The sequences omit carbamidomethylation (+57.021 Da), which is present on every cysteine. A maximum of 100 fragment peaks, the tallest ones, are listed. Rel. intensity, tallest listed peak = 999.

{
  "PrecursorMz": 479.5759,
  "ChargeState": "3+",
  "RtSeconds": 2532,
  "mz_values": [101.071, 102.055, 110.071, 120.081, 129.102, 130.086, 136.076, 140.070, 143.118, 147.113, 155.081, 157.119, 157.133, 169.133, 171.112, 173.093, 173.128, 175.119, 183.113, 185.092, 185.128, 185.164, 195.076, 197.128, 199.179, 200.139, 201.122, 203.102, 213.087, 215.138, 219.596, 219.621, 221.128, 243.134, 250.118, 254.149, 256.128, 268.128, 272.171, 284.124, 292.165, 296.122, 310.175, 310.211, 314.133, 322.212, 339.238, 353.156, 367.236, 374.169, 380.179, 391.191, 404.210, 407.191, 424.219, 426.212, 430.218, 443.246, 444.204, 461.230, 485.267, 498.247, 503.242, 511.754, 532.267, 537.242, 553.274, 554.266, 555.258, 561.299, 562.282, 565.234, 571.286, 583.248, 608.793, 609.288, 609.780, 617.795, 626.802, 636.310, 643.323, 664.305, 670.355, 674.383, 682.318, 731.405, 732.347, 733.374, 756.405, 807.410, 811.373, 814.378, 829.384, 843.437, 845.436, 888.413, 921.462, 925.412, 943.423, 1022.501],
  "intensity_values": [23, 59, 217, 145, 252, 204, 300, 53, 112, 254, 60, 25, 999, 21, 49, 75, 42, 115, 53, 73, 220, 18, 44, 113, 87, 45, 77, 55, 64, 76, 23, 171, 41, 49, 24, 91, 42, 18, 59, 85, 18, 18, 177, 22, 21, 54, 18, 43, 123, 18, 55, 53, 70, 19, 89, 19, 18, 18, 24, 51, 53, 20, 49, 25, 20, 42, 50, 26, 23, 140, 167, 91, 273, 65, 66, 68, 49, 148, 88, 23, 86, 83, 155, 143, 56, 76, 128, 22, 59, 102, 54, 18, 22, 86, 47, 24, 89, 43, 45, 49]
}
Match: ALETTNHVFNYK [0.99]
Calculated mass: 1435.7096 Da
Precursor mass error: -2.6 ppm
Share of listed intensity explained: 55%
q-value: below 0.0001
Protein: Bleomycin hydrolase (Dmel\CG1440, X2JEJ0)
Position in protein: 142-153
Species: Drosophila melanogaster
Stretches of unproven order: A1-L2
Ion assignments:
  102.055 E immonium
  110.071 H immonium
  120.081 F immonium
  129.102 y1-H2O
  130.086 y1-NH3
  136.076 Y immonium
  147.113 y1
  157.133 a2
  185.092 internal-TT-H2O
  185.128 b2
  203.102 internal-TT
  215.138 internal-LE-CO
  243.134 internal-LE
  292.165 y2-H2O
  310.175 y2
  353.156 internal-TNH
  404.210 y6²⁺
  407.191 y3-NH3
  424.219 y3
  461.230 y7²⁺
  498.247 b5-H2O
  503.242 y8-NH3²⁺
  511.754 y8²⁺
  553.274 y9-H2O²⁺
  554.266 y4-NH3
  562.282 y9²⁺
  571.286 y4
  617.795 y10-H2O²⁺
  626.802 y10²⁺
  670.355 y5
  807.410 y6
  921.462 y7
  1022.501 y8

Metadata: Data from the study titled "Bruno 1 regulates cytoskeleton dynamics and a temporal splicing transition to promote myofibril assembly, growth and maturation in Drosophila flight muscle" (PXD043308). Organism of origin: Drosophila melanogaster. Recorded for this sample: material: flight muscle. For digestion, trypsin was used. Fragmentation by HCD; spectra measured on Q Exactive HF.